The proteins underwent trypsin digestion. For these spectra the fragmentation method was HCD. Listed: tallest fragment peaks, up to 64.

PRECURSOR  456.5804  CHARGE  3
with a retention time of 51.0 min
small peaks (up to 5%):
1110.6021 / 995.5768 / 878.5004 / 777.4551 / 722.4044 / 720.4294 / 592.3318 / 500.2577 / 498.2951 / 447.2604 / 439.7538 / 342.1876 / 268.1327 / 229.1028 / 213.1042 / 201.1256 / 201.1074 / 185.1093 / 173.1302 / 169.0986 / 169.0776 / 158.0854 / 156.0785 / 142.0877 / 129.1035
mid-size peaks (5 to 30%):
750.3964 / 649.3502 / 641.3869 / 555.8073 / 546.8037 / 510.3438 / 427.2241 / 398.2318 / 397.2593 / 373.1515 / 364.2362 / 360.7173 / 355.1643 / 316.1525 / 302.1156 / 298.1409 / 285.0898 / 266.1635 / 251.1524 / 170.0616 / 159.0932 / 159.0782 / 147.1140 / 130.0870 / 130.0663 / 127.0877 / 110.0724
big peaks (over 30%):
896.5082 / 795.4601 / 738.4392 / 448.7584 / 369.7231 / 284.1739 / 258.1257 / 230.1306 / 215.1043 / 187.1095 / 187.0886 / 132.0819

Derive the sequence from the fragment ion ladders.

Precursor: m/z 456.5804; charge: 3+; neutral mass: 1366.719 Da.

The y ladder begins at 19.018 (water plus a proton) and is read from the C-terminus:
y1 147.1140: +128.0962 = K
y2 284.1739: +137.0599 = H
y3 397.2593: +113.0854 = L/I
y4 510.3438: +113.0845 = L/I
y5 641.3869: +131.0431 = M
y6 738.4392: +97.0523 = P
y7 795.4601: +57.0209 = G
y8 896.5082: +101.0481 = T
y9 995.5768: +99.0686 = V
y10 1110.6021: +115.0253 = D
Gap from the last y ion to MH+: 257.12 = a gap, perhaps A + W, or E + K

b ladder from the N-terminus, baseline proton = 1.007:
b2 258.1257: +257.1184 = a gap, perhaps A + W, or E + K, or E + Q
b3 373.1515: +115.0258 = D

Together the steps give {257.1184}DVTGPMLLHK, with each open stretch written as its mass. Mass does not tell L from I, so L stands for either.

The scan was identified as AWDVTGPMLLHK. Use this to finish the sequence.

AW weighs 257.116, for the gap of 257.1184.
Its calculated mass is 1366.707 Da, and the precursor gives 1366.719.

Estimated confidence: high, 99%
Peak labels:
110.0724 → Imm-H
129.1035 → y1-H2O
130.0870 → y1-NH3
147.1140 → y1
159.0782 → internal TG
159.0932 → Imm-W
173.1302 → internal VT-CO
187.1095 → internal DV-CO
201.1074 → internal PM-CO
201.1256 → internal VT
215.1043 → internal DV
229.1028 → internal PM
230.1306 → a2
251.1524 → internal LH
258.1257 → b2
266.1635 → y2-H2O
284.1739 → y2
298.1409 → internal DVT-H2O
302.1156 → internal WD
316.1525 → internal DVT
342.1876 → internal PML
364.2362 → internal LLH
369.7231 → y6 2+
373.1515 → b3
397.2593 → y3
398.2318 → y7 2+
439.7538 → y8-H2O 2+
448.7584 → y8 2+
498.2951 → y9 2+
510.3438 → y4
546.8037 → y10-H2O 2+
555.8073 → y10 2+
592.3318 → internal PMLLH
641.3869 → y5
738.4392 → y6
795.4601 → y7
878.5004 → y8-H2O
896.5082 → y8
995.5768 → y9
1110.6021 → y10